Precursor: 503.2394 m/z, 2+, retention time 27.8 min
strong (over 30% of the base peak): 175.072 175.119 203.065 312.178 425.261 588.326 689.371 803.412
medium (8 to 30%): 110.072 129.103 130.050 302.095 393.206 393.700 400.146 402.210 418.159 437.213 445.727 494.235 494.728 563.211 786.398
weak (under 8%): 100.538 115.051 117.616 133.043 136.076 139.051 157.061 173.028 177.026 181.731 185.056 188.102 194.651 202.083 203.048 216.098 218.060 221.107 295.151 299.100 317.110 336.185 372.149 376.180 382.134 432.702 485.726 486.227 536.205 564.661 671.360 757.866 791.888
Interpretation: DSNTYIHR
Certainty: confident, 99%
Modifications: none
Elemental formula: C42H64N14O15
Precursor mass error: -3.3 ppm
Matched intensity: 80%
Cleavages seen: 7 of 7
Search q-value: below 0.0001
Protein match: Helicase (BSQ49_02180, A0A3Q8CX32)
Position in protein: 310-317
Precursor neutral mass: 1004.464 Da
Marked peaks: imm H at 110.072 | imm Y at 136.076 | a2 at 175.072 | y1 at 175.119 | b2-H2O at 185.056 | NT-CO internal at 188.102 | SN internal at 202.083 | b2 at 203.065 | NT internal at 216.098 | y2-NH3 at 295.151 | b3-H2O at 299.100 | y2 at 312.178 | b3 at 317.110 | y5-H2O++ at 336.185 | y6-H2O++ at 393.206 | y6-NH3++ at 393.700 | b4-H2O at 400.146 | y6++ at 402.210 | b4 at 418.159 | y3 at 425.261 | y7-NH3++ at 437.213 | y7++ at 445.727 | p-H2O++ at 494.235 | p-NH3++ at 494.728 | b5-H2O at 563.211 | y4 at 588.326 | y5-H2O at 671.360 | y5 at 689.371 | y6-NH3 at 786.398 | y6 at 803.412

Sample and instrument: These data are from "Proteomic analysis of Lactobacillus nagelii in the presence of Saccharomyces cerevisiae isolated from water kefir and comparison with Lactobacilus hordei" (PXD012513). Cultures TCA-precipitated, acetone washed, urea lysis with glass-bead disruption, DTT reduction, chloroacetamide alkylation, trypsin digestion, C18 desalting; nanoLC C18 120 min gradient on Q Exactive HF, data-dependent HCD, label-free. The proteins underwent trypsin digestion. Instrument: Q Exactive HF; fragmentation: HCD.